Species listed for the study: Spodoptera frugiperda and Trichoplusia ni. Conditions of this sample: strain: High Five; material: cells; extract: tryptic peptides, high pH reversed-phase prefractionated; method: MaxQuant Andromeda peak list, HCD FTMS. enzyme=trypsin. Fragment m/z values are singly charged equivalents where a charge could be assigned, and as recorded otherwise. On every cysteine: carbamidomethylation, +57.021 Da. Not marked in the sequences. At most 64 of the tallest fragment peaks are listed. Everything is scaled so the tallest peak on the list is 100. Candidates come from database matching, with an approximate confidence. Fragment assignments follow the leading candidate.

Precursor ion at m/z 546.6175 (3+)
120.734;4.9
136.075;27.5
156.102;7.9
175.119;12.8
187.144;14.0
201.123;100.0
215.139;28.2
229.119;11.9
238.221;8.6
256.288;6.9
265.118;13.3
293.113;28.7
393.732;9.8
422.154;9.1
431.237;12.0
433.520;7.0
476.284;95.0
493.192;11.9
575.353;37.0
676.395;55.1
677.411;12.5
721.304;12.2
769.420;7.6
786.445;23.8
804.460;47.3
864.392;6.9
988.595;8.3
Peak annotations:
175.119,y1 +R
476.284,y4 +TTV
575.353,y5 +V
676.395,y6 +T
804.460,y7 +Q
229.119,b2 +DI
721.304,b6
786.445,y7-H2O
393.732,y7-H2O(2+)
201.123,a2
265.118,int(YE-CO)
293.113,int(YE)
422.154,int(YEE)
493.192,int(YEEA)
136.075,Imm-Y
Best hit: DIYEEAIQTVTTVR - secure, 99%
PTMs: none
Bonds covered: 7 of 13
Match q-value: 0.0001
Neutral mass: 1636.831 Da
Stretches of unproven order: D1-I2, Y3-A6, T11-V13